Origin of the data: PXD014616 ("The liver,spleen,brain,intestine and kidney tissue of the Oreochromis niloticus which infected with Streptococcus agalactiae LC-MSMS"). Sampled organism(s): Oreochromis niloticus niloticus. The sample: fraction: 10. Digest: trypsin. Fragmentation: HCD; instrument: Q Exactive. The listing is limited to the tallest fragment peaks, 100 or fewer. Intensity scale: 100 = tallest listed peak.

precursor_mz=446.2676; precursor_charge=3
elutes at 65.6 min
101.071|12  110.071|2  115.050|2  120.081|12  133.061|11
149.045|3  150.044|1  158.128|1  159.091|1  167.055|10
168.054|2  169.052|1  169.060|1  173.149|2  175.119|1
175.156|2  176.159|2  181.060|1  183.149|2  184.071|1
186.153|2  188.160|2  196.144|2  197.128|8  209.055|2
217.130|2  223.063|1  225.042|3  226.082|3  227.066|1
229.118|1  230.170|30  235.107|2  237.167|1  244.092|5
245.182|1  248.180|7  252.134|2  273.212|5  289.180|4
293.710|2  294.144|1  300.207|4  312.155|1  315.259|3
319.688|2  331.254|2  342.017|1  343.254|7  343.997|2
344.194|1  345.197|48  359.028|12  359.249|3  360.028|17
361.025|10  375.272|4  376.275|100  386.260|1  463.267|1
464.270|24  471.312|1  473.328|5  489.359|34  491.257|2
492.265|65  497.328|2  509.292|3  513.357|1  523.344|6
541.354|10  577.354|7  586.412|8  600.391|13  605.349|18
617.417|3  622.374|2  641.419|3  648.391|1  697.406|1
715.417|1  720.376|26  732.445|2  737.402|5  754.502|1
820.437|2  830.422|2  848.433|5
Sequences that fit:
1. [TMT6plex]-DFIDQLK[TMT6plex] (secure, 99%)
Modified residues: a TMT 6/10/11-plex tag on the N-terminus and a TMT 6/10/11-plex tag on K7; Calculated monoisotopic mass: 1335.7804 Da; Precursor error: +0.4 ppm; Share of listed intensity explained: 66%; Bonds covered: 6 of 6; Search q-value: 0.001; From protein: Collagen type VI alpha 1 chain (COL6A1, A0A669E637); Location: 51-57; Precursor neutral mass: 1335.781 Da; Order not fixed by the main ion series: none
Peak identities: 376.28 = y1, 489.36 = y2, 245.18 = y2^2+, 617.42 = y3, 732.45 = y4, 345.20 = b1, 492.27 = b2, 605.35 = b3, 720.38 = b4, 848.43 = b5, 359.25 = y1-NH3, 600.39 = y3-NH3, 715.42 = y4-NH3, 830.42 = b5-H2O, 464.27 = a2, 577.35 = a3, 820.44 = a5, 229.12 = internal ID, 244.09 = internal DQ, 101.07 = imm. Q, 120.08 = imm. F, 230.17 = tag ion